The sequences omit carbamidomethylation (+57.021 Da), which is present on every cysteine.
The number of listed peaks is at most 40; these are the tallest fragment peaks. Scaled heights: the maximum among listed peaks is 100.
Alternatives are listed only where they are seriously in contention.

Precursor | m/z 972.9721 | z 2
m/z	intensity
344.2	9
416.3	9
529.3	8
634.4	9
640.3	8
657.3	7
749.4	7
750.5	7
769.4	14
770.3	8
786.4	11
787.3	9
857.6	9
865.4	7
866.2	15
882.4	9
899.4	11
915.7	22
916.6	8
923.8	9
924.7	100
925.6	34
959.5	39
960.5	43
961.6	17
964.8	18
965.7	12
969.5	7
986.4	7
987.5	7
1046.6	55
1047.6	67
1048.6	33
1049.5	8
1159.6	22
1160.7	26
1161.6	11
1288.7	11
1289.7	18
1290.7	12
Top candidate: SQQANQEISPLDSMIQR (prob. 0.99)
Formula: C79H133N25O30S | Explained intensity: 36% | Organism: Homo sapiens | Precursor neutral mass: 1943.930 Da | Order not fixed by the main ion series: S1-Q2, A4-Q6, P10-L11, S13-M14, I15-R17
Annotated peaks:
344.2  b3
416.3  y3
634.4  y5
640.3  b6-17
657.3  b6
749.4  y6
769.4  b7-17
770.3  b7-17 M+1
786.4  b7
865.4  y15^2
882.4  b8-17
899.4  b8
959.5  y8
964.8  precursor-17^2
969.5  b9-17
986.4  b9
1046.6  y9
1159.6  y10
1288.7  y11

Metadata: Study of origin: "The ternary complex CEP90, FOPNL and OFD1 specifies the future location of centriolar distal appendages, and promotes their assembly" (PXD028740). Sample species: Homo sapiens. Cleaved with trypsin. MS2 spectra: CID, acquired on Orbitrap Fusion. MS2 resolution: low (0.5 m/z tolerance).